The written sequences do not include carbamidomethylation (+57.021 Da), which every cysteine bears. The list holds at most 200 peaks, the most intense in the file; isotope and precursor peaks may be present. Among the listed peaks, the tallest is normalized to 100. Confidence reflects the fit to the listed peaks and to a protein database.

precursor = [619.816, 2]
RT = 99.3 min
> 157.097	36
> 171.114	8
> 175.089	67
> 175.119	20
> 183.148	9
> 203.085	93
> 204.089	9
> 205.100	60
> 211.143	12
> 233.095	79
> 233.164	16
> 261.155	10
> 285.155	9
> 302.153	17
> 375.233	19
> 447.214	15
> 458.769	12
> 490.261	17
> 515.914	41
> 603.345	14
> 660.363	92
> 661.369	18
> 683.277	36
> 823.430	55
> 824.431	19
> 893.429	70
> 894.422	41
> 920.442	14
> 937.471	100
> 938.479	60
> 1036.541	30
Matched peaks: 175.119 [y1 +R] | 375.233 [y3 +TV] | 490.261 [y4 +D] | 603.345 [y5 +L] | 660.363 [y6 +G] | 823.430 [y7 +Y] | 937.471 [y8 +N] | 1036.541 [y9 +V] | 203.085 [b2 +MA] | 302.153 [b3 +V] | 920.442 [y8-17] | 175.089 [a2] | 171.114 [int. AV] | 285.155 [int. AVN] | 204.089 [b2 M+1] | 661.369 [y6 M+1] | 824.431 [y7 M+1] | 938.479 [y8 M+1]
Suggested sequence: MAVNYGLDTVR, probability 99%
Calculated mass: 1237.6125 Da
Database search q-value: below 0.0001
Protein: MaoC-like domain-containing protein (PA4015, Q9HX12)
Measured neutral mass: 1237.617 Da
Stretches of unproven order: M1-A2, T9-V10

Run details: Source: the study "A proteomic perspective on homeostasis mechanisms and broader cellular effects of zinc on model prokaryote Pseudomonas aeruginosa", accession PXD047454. The specimen is from Pseudomonas aeruginosa PAO1. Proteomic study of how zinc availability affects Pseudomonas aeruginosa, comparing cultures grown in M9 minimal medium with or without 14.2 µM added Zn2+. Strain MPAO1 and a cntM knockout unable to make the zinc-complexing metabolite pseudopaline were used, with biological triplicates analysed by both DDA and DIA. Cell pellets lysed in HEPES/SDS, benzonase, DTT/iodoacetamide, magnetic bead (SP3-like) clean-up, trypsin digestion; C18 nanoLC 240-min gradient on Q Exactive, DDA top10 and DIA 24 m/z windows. Conditions of this sample: material: cells; medium: M9 minimal medium; time: 16 h (mid-log phase). Proteolysis: trypsin. MS/MS acquired on Q Exactive.